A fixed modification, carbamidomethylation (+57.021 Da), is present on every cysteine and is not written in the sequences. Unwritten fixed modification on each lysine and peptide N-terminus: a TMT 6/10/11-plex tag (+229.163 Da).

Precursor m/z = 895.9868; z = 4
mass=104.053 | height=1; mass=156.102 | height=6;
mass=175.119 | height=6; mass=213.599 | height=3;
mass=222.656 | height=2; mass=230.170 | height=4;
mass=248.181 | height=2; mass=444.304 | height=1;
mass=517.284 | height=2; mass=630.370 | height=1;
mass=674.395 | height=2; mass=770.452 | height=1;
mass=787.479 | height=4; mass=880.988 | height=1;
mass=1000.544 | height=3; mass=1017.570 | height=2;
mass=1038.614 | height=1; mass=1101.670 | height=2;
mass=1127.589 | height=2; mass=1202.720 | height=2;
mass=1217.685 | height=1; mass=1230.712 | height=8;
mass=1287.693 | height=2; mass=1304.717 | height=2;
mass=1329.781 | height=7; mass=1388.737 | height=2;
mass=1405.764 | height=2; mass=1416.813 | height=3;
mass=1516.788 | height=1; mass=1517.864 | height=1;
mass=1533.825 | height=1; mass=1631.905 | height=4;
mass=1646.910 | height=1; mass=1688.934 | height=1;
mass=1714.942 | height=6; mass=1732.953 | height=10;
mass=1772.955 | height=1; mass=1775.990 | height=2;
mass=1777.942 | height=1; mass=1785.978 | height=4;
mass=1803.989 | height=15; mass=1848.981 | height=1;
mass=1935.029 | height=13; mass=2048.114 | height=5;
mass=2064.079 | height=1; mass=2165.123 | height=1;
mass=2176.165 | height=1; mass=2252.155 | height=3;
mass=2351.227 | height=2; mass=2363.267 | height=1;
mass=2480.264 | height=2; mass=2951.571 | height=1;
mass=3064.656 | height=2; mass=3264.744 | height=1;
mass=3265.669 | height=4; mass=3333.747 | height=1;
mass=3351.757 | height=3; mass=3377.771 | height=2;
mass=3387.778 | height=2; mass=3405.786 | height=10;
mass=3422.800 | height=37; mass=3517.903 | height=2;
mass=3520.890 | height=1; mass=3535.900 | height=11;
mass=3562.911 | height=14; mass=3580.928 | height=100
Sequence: SAELNKEVSTNTAM[+15.9949]IQ[-17.0265]TSKTEITELR, 0.60
Labelled peaks:
imm(M) 104.053
y1+ 175.119
tag ion 230.170
b3+ 517.284
b4+ 630.370
b6+ 1101.670
a7+ 1202.720
b7+ 1230.712
b8+ 1329.781
b9+ 1416.813
b10+ 1517.864
b11+ 1631.905
b12-H2O+ 1714.942
b12+ 1732.953
a13+ 1775.990
y13+ 1777.942
b13-H2O+ 1785.978
b13+ 1803.989
y14+ 1848.981
b15+ 2064.079
y17+ 2165.123
y18+ 2252.155
y19+ 2351.227
y20+ 2480.264
y22+ 2951.571
y23+ 3064.656
y25+ 3264.744
p+ 3580.928

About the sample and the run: Taxonomy: Homo sapiens. Conditions of this sample: material: esophageal biopsy; multiplexed: Barrett's esophagus, paired adjacent normal and non-Barrett's control biopsies. The proteins were cleaved with trypsin. Data were collected on Q Exactive HF-X. Fragment m/z values are singly charged equivalents where a charge could be assigned, and as recorded otherwise.